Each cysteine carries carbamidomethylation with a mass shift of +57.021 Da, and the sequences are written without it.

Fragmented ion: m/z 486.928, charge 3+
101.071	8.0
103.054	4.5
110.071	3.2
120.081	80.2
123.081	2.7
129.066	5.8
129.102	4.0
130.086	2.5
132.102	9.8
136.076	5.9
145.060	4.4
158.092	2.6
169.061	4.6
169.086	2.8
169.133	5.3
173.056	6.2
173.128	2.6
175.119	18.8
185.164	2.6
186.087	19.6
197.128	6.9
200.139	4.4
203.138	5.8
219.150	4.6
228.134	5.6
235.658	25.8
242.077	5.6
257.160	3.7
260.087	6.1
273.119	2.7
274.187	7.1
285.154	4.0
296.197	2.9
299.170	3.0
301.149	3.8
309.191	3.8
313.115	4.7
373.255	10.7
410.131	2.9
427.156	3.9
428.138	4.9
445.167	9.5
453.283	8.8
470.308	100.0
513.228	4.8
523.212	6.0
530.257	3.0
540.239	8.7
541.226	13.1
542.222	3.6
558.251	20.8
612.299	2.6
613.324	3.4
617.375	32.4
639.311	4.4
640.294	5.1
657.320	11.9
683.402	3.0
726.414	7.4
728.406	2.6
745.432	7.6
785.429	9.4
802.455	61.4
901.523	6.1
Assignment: DGSANLVGQFPVVR - secure
Modifications: none
Calculated monoisotopic mass: 1457.7627 Da
From protein: Collagen alpha-3(VI) chain (COL6A3, P12111)
Species: Homo sapiens
Annotated peaks: 101.071 (Q immonium), 120.081 (F immonium), 145.060 (a2), 158.092 (y1-NH3), 169.133 (internal PV-CO), 173.056 (b2), 175.119 (y1), 186.087 (internal AN), 197.128 (internal PV), 200.139 (internal NL-CO), 228.134 (internal NL), 235.658 (y4++), 242.077 (b3-H2O), 257.160 (y2-NH3), 260.087 (b3), 273.119 (internal SAN), 274.187 (y2), 285.154 (internal VGQ), 296.197 (internal PVV), 299.170 (internal ANL), 309.191 (y5++), 313.115 (b4-H2O), 373.255 (y3), 427.156 (b5-H2O), 428.138 (b5-NH3), 445.167 (b5), 453.283 (y4-NH3), 470.308 (y4), 530.257 (a6), 540.239 (b6-H2O), 541.226 (b6-NH3), 558.251 (b6), 617.375 (y5), 639.311 (b7-H2O), 640.294 (b7-NH3), 657.320 (b7), 728.406 (y6-NH3), 745.432 (y6), 785.429 (y7-NH3), 802.455 (y7), 901.523 (y8)

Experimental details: The biological source of the sample is Homo sapiens. Sample details: material: lung tissue; clinical group: lung adenocarcinoma tumor; method: nanoLC-MS/MS, Q Exactive Plus, data-dependent, label-free. Fragment ions were generated by HCD.